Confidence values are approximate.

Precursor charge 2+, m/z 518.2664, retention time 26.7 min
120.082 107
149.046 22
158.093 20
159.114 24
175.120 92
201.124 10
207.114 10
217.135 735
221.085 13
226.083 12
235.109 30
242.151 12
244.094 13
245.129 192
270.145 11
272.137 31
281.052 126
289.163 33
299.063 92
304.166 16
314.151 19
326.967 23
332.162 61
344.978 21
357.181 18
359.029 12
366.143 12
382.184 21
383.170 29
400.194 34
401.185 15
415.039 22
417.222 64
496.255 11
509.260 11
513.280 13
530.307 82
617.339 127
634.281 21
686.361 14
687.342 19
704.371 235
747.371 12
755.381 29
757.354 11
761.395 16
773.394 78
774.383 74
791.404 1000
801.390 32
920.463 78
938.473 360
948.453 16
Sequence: PFSSSLQNR
Reliability: 99%
Mods: none
Monoisotopic mass: 1034.5145 Da
Error: +3.6 ppm
Source protein: ATP-dependent RNA helicase DHX30 (DHX30, Q7L2E3)
Organism: Homo sapiens
Neutral mass: 1034.518 Da
Interpreted peaks:
- y1 +R, 175.120
- y2 +N, 289.163
- y3 +Q, 417.222
- y4 +L, 530.307
- y5 +S, 617.339
- y6 +S, 704.371
- y7 +S, 791.404
- y8 +F, 938.473
- b2 +PF, 245.129
- b3 +S, 332.162
- b7, 747.371
- y1-NH3, 158.093
- y2-NH3, 272.137
- y3-NH3, 400.194
- y4-NH3, 513.280
- y6-H2O, 686.361
- y6-NH3, 687.342
- y7-H2O, 773.394
- y7-NH3, 774.383
- y8-H2O, 920.463
- b3-H2O, 314.151
- b4-H2O, 401.185
- a2, 217.135
- a3, 304.166
- parent-H2O++, 509.260
- internal-SL, 201.124
- internal-FS-CO, 207.114
- internal-FS, 235.109
- internal-LQ, 242.151
- imm. F, 120.082

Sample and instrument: The sample under study is from Homo sapiens. Fragmentation technique: HCD.